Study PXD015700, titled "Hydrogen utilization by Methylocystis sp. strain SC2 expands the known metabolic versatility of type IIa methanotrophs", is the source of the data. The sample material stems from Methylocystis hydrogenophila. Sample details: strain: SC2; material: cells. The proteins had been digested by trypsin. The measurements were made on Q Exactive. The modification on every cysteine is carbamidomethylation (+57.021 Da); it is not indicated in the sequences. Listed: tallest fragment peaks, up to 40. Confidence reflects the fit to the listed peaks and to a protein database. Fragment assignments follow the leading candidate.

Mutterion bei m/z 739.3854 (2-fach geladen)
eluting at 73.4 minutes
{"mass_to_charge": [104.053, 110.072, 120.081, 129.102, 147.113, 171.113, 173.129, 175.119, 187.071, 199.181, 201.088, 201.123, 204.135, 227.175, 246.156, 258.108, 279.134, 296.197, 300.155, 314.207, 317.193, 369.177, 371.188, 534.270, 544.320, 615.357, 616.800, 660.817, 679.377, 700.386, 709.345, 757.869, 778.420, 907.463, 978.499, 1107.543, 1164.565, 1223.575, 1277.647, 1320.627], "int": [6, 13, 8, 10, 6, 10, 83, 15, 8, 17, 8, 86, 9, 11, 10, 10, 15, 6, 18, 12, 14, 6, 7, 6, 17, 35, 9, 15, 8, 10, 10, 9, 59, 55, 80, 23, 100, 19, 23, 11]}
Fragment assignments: {"y1 +R": 175.119, "y2 +A": 246.156, "y3 +A": 317.193, "y5 +NL": 544.320, "y6 +A": 615.357, "y7 +Y": 778.420, "y8 +E": 907.463, "y9 +A": 978.499, "y10 +E": 1107.543, "y11 +G": 1164.565, "y12 +L": 1277.647, "b2 +SL": 201.123, "b3 +L": 314.207, "b3-H2O": 296.197, "a2": 173.129, "internal LG": 171.113, "internal GE": 187.071, "internal EA": 201.088, "internal GEA": 258.108, "internal LGE": 300.155}
Possible identities: {"SLLGEAEYANLAAR": "almost certain"}
Modified residues: none | Formula: C64H104N18O22 | Matched intensity: 76% | Protein: FMN-binding protein (nosR, A0A9W6GYX7) | Location: 223-236
Probable second peptide in the scan: ILSSVEAPPPPGGSMDVGQTFK (3+, m/z 738.71): y1 147.113, b2 227.175, y6 679.377, b7 700.386, y12 1223.575, y13 1320.627